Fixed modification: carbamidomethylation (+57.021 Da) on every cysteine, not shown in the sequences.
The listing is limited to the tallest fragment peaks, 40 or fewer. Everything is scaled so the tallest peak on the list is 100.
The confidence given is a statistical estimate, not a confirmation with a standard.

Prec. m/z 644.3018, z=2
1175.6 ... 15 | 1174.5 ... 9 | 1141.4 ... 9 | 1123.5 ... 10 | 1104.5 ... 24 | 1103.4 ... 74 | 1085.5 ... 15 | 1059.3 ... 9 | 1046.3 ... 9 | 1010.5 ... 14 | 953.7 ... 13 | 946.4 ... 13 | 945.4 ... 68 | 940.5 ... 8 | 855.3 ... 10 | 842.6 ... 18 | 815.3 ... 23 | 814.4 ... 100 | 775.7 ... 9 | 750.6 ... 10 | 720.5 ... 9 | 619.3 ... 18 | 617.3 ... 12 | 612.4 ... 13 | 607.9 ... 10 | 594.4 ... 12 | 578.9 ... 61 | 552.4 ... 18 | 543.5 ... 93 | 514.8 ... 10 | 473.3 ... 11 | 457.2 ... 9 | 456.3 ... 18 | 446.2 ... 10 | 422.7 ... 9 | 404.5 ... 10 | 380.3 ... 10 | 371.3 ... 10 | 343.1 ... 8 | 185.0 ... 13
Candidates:
1) IAGTMYM(ox)DEIK | high, 99%
Chemical formula: C55H90N12O19S2
Theoretical neutral mass: 1286.5887 Da
Explained intensity: 76%
Cleavages seen: 6 of 10
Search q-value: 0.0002
Protein's organism: Bacillus subtilis
Measured neutral mass: 1286.589 Da
Fragment assignments: y6 814.4; y9-H2O++ 543.5; y9 1103.4; y7 945.4; y10-H2O++ 578.9; y9 iso1 1104.5; y6 iso1 815.3; b5-H2O 456.3; b6-H2O 619.3; y9++ 552.4; y9-H2O 1085.5; b9-H2O 1010.5; b2 185.0; y7 iso1 946.4; y7++ 473.3; b10-H2O 1123.5; a5 446.2; y3-H2O 371.3; y10 1174.5; b10 1141.4; y8 1046.3; b4 343.1

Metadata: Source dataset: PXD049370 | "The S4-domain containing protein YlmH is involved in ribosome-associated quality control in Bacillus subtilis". Source species: Bacillus subtilis subsp. subtilis str. 168. Recorded for this sample: strain: 168; material: cells; medium: LB; extract: anti-FLAG affinity pull-down, in-gel tryptic digest. Proteins were cut into peptides with trypsin. Instrument: Q Exactive Plus. Low-resolution MS/MS; allow 0.5 m/z on fragment masses.